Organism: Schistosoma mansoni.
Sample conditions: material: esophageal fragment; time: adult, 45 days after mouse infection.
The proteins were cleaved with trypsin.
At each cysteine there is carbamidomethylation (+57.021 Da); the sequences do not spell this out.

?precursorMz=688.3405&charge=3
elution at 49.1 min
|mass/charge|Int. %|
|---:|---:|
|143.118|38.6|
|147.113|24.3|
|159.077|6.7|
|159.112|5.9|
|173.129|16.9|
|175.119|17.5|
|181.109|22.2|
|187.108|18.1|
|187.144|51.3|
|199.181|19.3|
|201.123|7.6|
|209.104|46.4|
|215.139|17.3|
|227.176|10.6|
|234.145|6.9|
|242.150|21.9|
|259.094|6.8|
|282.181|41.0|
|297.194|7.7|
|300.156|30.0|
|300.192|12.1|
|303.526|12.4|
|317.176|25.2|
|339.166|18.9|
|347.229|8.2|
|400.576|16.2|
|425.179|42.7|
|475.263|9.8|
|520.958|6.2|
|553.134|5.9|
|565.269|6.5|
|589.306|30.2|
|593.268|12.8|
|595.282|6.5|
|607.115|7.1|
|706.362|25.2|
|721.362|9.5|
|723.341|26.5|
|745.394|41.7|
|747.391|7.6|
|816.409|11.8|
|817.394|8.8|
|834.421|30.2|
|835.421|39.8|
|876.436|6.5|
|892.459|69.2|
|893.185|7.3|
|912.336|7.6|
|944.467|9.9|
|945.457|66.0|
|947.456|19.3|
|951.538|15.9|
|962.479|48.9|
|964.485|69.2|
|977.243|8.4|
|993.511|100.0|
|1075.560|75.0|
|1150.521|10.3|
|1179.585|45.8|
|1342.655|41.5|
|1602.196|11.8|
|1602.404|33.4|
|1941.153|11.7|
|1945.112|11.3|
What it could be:
1. HATDPAKYWTFGVNGVSGR, 99%
Precursor error: -1.2 ppm; Matched intensity: 33%; Species: Schistosoma mansoni; Neutral mass: 2062.000 Da
Identified fragments: 175.119 y1; 181.109 a2; 209.104 b2; 297.194 internal-PAK; 425.179 b4; 475.263 y5; 565.269 a6; 589.306 y6; 593.268 b6; 721.362 b7; 745.394 y8; 892.459 y9; 993.511 y10; 1179.585 y11; 1342.655 y12
Apparently also in the isolation window: VSILQQTEELSK/2 at m/z 687.88, with 147.113 y1; 187.108 b2; 234.145 y2; 300.192 b3; 347.229 y3; 706.362 y6; 834.421 y7; 962.479 y8; 1075.560 y9